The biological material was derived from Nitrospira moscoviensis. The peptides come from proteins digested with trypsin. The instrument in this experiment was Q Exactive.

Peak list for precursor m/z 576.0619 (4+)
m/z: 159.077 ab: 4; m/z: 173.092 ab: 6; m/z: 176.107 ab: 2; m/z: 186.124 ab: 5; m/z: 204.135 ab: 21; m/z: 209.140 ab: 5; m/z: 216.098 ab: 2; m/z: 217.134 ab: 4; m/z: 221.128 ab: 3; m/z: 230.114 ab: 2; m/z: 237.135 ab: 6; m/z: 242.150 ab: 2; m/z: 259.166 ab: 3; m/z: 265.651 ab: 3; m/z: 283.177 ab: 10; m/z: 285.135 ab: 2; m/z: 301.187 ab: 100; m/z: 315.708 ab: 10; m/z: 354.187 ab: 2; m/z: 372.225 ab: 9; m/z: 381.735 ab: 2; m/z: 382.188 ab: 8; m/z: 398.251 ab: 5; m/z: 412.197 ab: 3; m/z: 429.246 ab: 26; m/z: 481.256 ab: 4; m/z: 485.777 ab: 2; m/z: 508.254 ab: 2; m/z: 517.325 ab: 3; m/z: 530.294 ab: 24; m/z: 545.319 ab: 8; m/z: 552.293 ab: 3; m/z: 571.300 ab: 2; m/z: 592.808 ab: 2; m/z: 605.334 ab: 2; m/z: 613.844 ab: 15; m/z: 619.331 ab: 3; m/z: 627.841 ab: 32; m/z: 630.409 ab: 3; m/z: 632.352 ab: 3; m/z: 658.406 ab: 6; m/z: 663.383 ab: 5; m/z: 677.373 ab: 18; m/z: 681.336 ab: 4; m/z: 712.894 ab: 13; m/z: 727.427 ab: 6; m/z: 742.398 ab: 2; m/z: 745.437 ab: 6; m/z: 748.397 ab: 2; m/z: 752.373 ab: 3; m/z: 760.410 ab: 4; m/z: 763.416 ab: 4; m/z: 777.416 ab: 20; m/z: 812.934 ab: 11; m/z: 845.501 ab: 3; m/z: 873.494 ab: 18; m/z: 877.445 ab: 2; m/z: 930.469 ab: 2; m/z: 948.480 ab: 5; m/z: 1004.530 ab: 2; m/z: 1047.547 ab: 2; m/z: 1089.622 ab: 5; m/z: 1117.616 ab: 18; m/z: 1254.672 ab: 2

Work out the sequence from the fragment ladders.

Since the precursor at m/z 576.0619 has charge 4+, its neutral mass is 2300.218 Da.

y ions: C-terminus first, starting mass water plus a proton (19.018):
y2 204.135: +185.117 = a gap that may be G + K (this step gives no order)
y3 301.187: +97.052 = P
y4 372.225: +71.038 = A
y5 429.246: +57.021 = G
y6 530.294: +101.048 = T
y8 748.397: +218.103 = a gap that may be A + F (this step gives no order)
y9 877.445: +129.048 = E
y10 948.480: +71.035 = A
y11 1047.547: +99.067 = V
Taking the last y ion from MH+ leaves 1253.68 = an unassigned stretch

b series, reading in from the N-terminus, initial value a proton (1.007):
b2 242.150: +241.143 = a gap that may be L/I + Q (this step gives no order)
b3 398.251: +156.101 = R
b4 545.319: +147.068 = F
b5 658.406: +113.087 = L/I
b6 745.437: +87.031 = S
b7 873.494: +128.057 = Q
b9 1117.616: +244.122 = a gap that may be F + P, or L/I + M (this step gives no order)
b10 1254.672: +137.056 = H

Sequence with mass gaps: {241.143}RFLSQ{244.122}HVAE{218.103}TGAP{185.117}. Each L may be isoleucine.

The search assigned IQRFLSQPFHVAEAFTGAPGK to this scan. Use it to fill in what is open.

IQ accounts for the 241.143 gap (calc. 241.143).
PF accounts for the 244.122 gap (calc. 244.121).
AF accounts for the 218.103 gap (calc. 218.106).
GK accounts for the 185.117 gap (calc. 185.116).
The peptide's calculated mass is 2300.207 Da.

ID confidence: almost certain, 99%
Ion assignments: 204.135 -> y2+ | 301.187 -> y3+ | 372.225 -> y4+ | 429.246 -> y5+ | 530.294 -> y6+ | 265.651 -> y6++ | 748.397 -> y8+ | 877.445 -> y9+ | 948.480 -> y10+ | 1047.547 -> y11+ | 592.808 -> y12++ | 242.150 -> b2+ | 398.251 -> b3+ | 545.319 -> b4+ | 658.406 -> b5+ | 745.437 -> b6+ | 873.494 -> b7+ | 485.777 -> b8++ | 1117.616 -> b9+ | 1254.672 -> b10+ | 627.841 -> b10++ | 712.894 -> b12++ | 777.416 -> b13++ | 812.934 -> b14++ | 186.124 -> y2-H2O+ | 283.177 -> y3-H2O+ | 930.469 -> y10-H2O+ | 727.427 -> b6-H2O+ | 619.331 -> b10-NH3++ | 517.325 -> a4+ | 630.409 -> a5+ | 845.501 -> a7+ | 1089.622 -> a9+ | 159.077 -> TG internal | 209.140 -> HV-CO internal | 216.098 -> SQ internal | 230.114 -> TGA internal | 237.135 -> HV internal | 285.135 -> FH internal | 382.188 -> PFH internal | 481.256 -> PFHV internal | 552.293 -> PFHVA internal | 681.336 -> PFHVAE internal